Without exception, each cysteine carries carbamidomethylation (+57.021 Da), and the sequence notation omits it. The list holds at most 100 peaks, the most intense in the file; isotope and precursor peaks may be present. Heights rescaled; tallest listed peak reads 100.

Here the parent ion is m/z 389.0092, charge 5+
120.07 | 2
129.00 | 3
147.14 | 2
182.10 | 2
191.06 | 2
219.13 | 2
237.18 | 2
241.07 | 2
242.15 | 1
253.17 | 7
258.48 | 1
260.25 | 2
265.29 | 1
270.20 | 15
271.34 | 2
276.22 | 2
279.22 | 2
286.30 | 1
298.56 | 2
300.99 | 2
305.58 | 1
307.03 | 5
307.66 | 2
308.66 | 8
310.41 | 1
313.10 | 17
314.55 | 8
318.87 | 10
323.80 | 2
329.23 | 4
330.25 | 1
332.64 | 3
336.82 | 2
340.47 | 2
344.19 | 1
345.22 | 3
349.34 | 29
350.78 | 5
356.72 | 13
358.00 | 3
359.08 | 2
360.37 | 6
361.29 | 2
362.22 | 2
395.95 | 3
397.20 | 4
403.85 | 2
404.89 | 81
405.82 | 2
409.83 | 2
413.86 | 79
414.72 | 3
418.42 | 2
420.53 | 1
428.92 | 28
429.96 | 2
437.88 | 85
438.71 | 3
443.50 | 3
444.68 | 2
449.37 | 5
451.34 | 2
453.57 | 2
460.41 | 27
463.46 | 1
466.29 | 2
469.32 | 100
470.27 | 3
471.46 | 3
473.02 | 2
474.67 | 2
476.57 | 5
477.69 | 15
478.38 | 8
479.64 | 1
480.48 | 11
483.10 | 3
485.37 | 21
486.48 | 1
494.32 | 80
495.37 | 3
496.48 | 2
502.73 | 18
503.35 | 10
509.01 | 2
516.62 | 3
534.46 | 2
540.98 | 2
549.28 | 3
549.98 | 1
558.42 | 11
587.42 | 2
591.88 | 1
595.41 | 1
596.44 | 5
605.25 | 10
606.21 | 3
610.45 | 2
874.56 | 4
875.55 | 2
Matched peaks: 260.25 -> y2 +LK, 397.20 -> y3 +H, 413.86 -> y7^2, 477.69 -> y8^2 +Q, 318.87 -> y8^3, 534.46 -> y9^2 +L, 356.72 -> y9^3, 270.20 -> b2 +LR, 596.44 -> b5 +PQT, 874.56 -> b7 +YD, 437.88 -> b7^2, 494.32 -> b8^2 +L, 558.42 -> b9^2 +Q, 253.17 -> b2-NH3, 485.37 -> b8-H2O^2, 349.34 -> y6^2 or b3-H2O, 875.55 -> b7 iso1
Potential peptides:
#1 LRPQTYDLQESNVHLK (99%)
Modifications: none
Chemical formula: C85H137N25O27
Calculated monoisotopic mass: 1940.0116 Da
Error: -1.0 ppm
Share of listed intensity explained: 44%
Backbone bonds with an ion: 7 of 15
Organism: Rattus norvegicus

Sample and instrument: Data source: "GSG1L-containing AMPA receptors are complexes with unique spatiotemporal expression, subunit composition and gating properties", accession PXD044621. Species: Rattus norvegicus. Experimental condition: material: brain membranes; extract: affinity purified protein complexes, in-gel tryptic digest. The peptides come from proteins digested with trypsin. Data were collected on LTQ Orbitrap Elite. MS2 resolution: low (0.5 m/z tolerance).